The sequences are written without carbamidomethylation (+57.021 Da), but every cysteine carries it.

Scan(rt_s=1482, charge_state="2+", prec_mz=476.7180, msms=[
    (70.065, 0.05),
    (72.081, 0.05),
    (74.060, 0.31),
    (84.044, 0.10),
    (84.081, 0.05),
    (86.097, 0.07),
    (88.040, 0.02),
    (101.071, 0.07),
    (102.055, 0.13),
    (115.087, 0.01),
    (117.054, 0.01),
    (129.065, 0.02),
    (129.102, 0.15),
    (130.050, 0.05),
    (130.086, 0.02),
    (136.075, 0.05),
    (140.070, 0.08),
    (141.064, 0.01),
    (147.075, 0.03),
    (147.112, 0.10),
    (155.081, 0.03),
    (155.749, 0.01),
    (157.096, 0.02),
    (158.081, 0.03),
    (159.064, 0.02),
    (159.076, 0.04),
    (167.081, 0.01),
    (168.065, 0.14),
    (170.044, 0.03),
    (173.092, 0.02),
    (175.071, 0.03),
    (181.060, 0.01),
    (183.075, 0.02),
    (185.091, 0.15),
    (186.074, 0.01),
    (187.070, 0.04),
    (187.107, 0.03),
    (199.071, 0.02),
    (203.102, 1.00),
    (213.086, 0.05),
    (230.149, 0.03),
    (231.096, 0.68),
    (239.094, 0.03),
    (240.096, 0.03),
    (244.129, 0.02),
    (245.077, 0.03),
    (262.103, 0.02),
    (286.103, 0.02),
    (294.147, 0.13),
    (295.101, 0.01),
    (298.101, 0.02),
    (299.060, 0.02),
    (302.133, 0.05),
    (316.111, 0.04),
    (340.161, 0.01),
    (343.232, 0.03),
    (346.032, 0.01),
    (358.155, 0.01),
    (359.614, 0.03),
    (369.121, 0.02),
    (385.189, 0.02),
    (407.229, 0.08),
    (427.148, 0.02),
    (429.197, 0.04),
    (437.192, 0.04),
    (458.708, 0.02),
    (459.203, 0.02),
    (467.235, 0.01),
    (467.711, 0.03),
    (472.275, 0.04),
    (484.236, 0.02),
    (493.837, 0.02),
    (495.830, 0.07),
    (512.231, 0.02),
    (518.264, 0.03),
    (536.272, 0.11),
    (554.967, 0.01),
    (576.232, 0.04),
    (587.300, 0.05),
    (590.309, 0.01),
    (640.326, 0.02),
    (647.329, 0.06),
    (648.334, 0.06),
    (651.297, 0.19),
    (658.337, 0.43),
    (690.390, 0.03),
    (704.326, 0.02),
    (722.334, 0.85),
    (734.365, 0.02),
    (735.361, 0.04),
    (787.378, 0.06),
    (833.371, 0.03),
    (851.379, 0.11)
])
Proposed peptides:
1) TEADELM(ox)K (0.99)
Chemical formula: C38H65N9O17S; Matched intensity: 75%; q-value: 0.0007; From protein: Glucose-6-phosphate 1-dehydrogenase (G6PD, P11413); Residues: 490-497; Precursor neutral mass: 951.421 Da; Peptide ends: one end was not made by the enzyme; Residues the ladder does not order: none
Assignments:
- y1, 147.112
- y2, 294.147
- y3, 407.229
- y4, 536.272
- y5, 651.297
- y6, 722.334
- y7, 851.379
- b2, 231.096
- b3, 302.133
- y1-H2O, 129.102
- y1-NH3, 130.086
- y2-CH4SO, 230.149
- y3-CH4SO, 343.232
- y4-CH4SO, 472.275
- y4-H2O, 518.264
- y5-CH4SO, 587.300
- y6-CH4SO, 658.337
- y6-H2O, 704.326
- y7-CH4SO, 787.378
- y7-H2O, 833.371
- b2-H2O, 213.086
- a1, 74.060
- a2, 203.102
- prec-H2O++, 467.711
- internal AD-CO, 159.076
- internal AD, 187.070
- internal DE, 245.077
- internal EAD-H2O, 298.101
- internal EAD, 316.111
- internal ADEL, 429.197
- E-H2O immonium, 84.044
- K-NH3 immonium, 84.081
- L/I immonium, 86.097
- D immonium, 88.040
- E immonium, 102.055

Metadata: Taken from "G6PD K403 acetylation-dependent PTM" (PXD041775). Taxon: Homo sapiens. Recorded for this sample: strain: HEK293T; material: immunoprecipitated Flag-tagged G6PD (gel band); extract: anti-Flag immunoprecipitation, in-gel tryptic digest. The peptides come from proteins digested with trypsin. Spectra from Q Exactive, fragmentation method HCD.